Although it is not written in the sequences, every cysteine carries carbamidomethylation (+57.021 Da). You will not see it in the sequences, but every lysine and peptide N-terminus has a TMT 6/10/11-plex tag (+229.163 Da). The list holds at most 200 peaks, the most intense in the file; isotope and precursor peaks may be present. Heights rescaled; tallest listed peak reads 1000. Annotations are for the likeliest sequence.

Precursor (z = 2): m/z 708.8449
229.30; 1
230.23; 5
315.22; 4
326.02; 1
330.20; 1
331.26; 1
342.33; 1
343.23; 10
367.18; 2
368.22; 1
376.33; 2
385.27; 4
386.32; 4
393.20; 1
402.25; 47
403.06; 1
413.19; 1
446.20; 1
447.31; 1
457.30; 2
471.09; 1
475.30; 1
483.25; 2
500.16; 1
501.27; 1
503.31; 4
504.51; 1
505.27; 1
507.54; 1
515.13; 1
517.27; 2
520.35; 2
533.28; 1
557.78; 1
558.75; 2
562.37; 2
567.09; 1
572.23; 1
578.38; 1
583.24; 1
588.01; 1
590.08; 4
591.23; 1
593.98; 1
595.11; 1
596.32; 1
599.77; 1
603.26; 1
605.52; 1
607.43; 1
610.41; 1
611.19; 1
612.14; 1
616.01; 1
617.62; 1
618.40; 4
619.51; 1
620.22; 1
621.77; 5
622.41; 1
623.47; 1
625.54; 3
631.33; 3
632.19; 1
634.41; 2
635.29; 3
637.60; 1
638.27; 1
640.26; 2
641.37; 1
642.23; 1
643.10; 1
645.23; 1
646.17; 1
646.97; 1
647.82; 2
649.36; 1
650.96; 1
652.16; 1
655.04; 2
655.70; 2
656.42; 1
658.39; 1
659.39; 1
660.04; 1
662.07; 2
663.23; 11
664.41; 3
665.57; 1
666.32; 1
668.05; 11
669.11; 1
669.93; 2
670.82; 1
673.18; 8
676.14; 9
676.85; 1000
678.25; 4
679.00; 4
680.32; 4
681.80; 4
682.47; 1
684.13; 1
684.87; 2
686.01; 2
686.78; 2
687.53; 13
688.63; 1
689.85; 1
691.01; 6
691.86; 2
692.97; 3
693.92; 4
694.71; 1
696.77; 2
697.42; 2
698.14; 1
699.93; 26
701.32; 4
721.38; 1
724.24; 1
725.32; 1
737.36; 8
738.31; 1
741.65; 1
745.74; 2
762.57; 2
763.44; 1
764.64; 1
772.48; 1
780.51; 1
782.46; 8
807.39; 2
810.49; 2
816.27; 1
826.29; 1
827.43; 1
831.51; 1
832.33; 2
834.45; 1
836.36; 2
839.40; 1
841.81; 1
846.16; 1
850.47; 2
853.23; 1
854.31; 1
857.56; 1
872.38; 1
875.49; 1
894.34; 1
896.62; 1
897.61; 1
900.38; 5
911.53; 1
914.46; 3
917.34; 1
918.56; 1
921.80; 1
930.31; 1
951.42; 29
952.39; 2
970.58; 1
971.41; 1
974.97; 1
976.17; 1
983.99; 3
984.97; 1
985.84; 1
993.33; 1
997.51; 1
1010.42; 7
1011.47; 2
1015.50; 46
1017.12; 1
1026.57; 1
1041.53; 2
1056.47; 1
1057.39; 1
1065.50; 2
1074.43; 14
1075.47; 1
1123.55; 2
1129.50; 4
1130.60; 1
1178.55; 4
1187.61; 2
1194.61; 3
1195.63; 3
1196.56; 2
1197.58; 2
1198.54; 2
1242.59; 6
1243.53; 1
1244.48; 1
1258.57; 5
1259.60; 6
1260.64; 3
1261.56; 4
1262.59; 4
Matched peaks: 402.25 (y3 +NLR), 1015.50 (b6), 699.93 (p-H2O++), 403.06 (y3 M+1)
Proposed peptide: ICSM[Oxidation]YDNLR
Posterior probability: 0.90
Molecular formula: C56[13C]4H98N15[15N]O19S2 | Calculated mass: 1415.6740 Da | Share of listed intensity explained: 8% | Cleavages seen: 1 of 8 | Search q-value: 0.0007 | Protein: Protein PAT1 homolog 1 (PATL1, Q86TB9) | Residues: 562-570 | Species: Homo sapiens | Neutral mass: 1415.675 Da | Stretches of unproven order: I1-D6, N7-R9

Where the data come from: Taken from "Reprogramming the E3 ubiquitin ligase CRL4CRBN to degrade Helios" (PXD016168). Species: Homo sapiens. Experimental condition: run type: fraction series; strain: Jurkat; material: cells; health: T-cell acute lymphoblastic leukemia cell line; time: 4 hours; tmt channels: vehicle (DMSO) x3, ALV1 1 µM, ALV2 1 µM; fraction: 7. Enzyme: trypsin. Acquisition: CID on Orbitrap Fusion Lumos. Fragments were measured at unit resolution, so match them within 0.5 m/z.